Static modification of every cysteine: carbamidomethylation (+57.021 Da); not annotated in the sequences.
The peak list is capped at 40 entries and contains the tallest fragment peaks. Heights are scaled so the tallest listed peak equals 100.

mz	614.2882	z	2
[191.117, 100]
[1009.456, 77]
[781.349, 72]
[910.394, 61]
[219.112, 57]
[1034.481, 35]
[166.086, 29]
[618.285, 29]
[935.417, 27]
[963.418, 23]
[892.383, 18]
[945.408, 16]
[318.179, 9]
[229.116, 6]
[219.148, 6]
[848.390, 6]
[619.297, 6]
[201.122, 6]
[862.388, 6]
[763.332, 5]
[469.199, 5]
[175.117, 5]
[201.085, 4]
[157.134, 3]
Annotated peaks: 166.086: y1, 910.394: y7, 1009.456: y8, 219.112: b2, 318.179: b3, 469.199: b4, 963.418: b8, 892.383: y7-H2O, 945.408: b8-H2O, 191.117: a2, 935.417: a8
Ranked matches:
1. AFVEYPFSVF + a sodium ion in place of a proton (+21.982 Da) (site open) | very likely
Protein's organism: Pseudomonas aeruginosa

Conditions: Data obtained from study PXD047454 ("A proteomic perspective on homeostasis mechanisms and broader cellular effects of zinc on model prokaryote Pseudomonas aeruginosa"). Source species: Pseudomonas aeruginosa PAO1. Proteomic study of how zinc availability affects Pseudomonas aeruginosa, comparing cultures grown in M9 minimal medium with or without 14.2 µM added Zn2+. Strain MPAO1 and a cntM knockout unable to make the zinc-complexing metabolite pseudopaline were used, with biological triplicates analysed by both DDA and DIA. Peptides were produced with trypsin as the protease. The mass spectrometer used for acquisition was Q Exactive.